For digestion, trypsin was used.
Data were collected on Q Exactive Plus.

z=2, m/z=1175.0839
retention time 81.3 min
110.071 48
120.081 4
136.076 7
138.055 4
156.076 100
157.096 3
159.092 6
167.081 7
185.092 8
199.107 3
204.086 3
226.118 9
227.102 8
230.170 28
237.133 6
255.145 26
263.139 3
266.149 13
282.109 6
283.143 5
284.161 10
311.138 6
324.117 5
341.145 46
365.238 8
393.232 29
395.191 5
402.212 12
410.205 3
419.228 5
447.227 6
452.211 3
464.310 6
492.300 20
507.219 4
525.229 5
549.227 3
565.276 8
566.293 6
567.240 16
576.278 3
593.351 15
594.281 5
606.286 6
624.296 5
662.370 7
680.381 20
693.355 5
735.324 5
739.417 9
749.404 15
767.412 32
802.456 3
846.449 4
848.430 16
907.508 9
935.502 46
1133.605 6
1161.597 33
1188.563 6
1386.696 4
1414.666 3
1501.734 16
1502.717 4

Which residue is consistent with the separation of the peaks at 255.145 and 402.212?
A difference of 147.067 is observed; it matches phenylalanine (F), residue mass 147.068.

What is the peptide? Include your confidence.
[TMT6plex]-YVTSSPAPEPQDPSVYFVH
How sure: confident, 99%

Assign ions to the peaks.
110.071 = immonium H; 120.081 = immonium F; 136.076 = immonium Y; 156.076 = y1; 157.096 = internal SP-CO; 167.081 = internal SP-H2O; 185.092 = internal SP; 199.107 = internal PE-CO; 226.118 = internal PQ; 227.102 = internal PE; 230.170 = tag ion; 237.133 = y2-H2O; 255.145 = y2; 263.139 = internal VY; 266.149 = internal PAP; 283.143 = internal YF-CO; 284.161 = internal PSV; 311.138 = internal YF; 341.145 = internal PQD; 365.238 = a1; 393.232 = b1; 395.191 = internal PAPE; 402.212 = y3; 410.205 = internal VYF; 452.211 = internal PEPQ; 464.310 = a2; 492.300 = b2; 525.229 = internal PQDPS; 565.276 = y4; 567.240 = internal PEPQD; 593.351 = b3; 624.296 = internal PQDPSV; 662.370 = b4-H2O; 680.381 = b4; 693.355 = internal PSVYFV; 739.417 = a5; 749.404 = b5-H2O; 767.412 = b5; 846.449 = b6-H2O; 848.430 = y7; 907.508 = a7; 935.502 = b7; 1133.605 = a9; 1161.597 = b9; 1188.563 = y10; 1386.696 = b11; 1414.666 = y12; 1501.734 = b12